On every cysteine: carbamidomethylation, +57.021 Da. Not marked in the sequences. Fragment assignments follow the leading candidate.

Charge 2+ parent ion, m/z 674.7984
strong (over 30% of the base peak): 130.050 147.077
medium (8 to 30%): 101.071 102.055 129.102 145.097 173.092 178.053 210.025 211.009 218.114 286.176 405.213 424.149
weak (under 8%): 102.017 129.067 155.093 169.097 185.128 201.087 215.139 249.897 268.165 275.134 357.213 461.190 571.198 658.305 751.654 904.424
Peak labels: 101.071: immonium Q | 102.055: immonium E | 129.067: y1-H2O | 130.050: y1-NH3 | 145.097: a2 | 147.077: y1 | 173.092: b2 | 185.128: internal AL | 201.087: y2-NH3 | 218.114: y2 | 268.165: b3-H2O | 275.134: y3 | 286.176: b3 | 357.213: b4 | 658.305: b7
Best match: TALAEGDGTEEGAQ
Estimated probability: 0.99
Mods: none
Molecular formula: C53H85N15O26
Intensity explained: 70%

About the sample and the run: Proteins were cut into peptides with trypsin. The mass spectrometer used was Q Exactive, with HCD as the fragmentation method.